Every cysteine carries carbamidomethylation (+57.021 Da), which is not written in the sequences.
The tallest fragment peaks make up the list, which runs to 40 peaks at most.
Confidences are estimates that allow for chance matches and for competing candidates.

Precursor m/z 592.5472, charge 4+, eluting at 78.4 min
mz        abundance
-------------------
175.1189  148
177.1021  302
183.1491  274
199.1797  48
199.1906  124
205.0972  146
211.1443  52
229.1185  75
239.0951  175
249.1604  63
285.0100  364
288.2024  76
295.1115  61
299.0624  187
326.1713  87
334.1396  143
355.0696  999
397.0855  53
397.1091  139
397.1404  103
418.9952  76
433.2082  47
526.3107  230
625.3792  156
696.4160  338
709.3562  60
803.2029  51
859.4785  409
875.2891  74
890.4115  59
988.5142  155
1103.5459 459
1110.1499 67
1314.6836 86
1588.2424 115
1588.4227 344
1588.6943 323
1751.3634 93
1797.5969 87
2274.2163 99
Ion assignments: 175.1189 -> y1 | 177.1021 -> a2 | 205.0972 -> b2 | 288.2024 -> y2 | 326.1713 -> internal-DPI | 334.1396 -> b3 | 433.2082 -> b4 | 526.3107 -> y4 | 625.3792 -> y5 | 696.4160 -> y6 | 709.3562 -> b6 | 859.4785 -> y7 | 988.5142 -> y8 | 1103.5459 -> y9
Rank 1: GFEVLYMVDPIDEYAVTHLR [confident]
Bonds covered: 12 of 19
Observed mass: 2366.160 Da
Stretches of unproven order: G1-F2, L5-Y6, M7-I11, T17-H18

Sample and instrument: Derived from Schistosoma mansoni. Sample details: material: esophageal fragment; time: adult, 45 days after mouse infection. The digest was prepared with trypsin.